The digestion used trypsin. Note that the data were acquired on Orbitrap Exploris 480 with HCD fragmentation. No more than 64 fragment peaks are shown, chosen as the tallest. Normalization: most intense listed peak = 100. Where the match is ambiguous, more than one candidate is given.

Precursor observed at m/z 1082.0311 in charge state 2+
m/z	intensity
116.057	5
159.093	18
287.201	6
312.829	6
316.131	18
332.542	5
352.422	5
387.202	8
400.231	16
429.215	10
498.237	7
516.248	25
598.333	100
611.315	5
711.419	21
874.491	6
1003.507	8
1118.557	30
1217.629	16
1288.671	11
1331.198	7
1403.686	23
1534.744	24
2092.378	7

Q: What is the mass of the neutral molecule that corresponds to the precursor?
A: 2162.048 Da, i.e. (m/z − 1.00728) × 2.

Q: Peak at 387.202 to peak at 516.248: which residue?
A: Gap: 129.046 | Match: glutamate (E) | Residue mass: 129.043

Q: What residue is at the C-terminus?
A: Arginine (R)

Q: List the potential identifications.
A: SIWELMDAVDEYIPTPQR (0.99)

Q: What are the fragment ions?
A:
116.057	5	none
159.093	18	imm. W
287.201	6	none
312.829	6	none
316.131	18	internal WE
332.542	5	none
352.422	5	none
387.202	8	b3
400.231	16	y3
429.215	10	internal IWE
498.237	7	b4-H2O
516.248	25	b4
598.333	100	y5
611.315	5	b5-H2O
711.419	21	y6
874.491	6	y7
1003.507	8	y8
1118.557	30	y9
1217.629	16	y10
1288.671	11	y11
1331.198	7	none
1403.686	23	y12
1534.744	24	y13
2092.378	7	none

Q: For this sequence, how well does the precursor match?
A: Calculated m/z 1082.0250 implies an error of +5.7 ppm.

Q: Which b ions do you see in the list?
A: b3 and b4.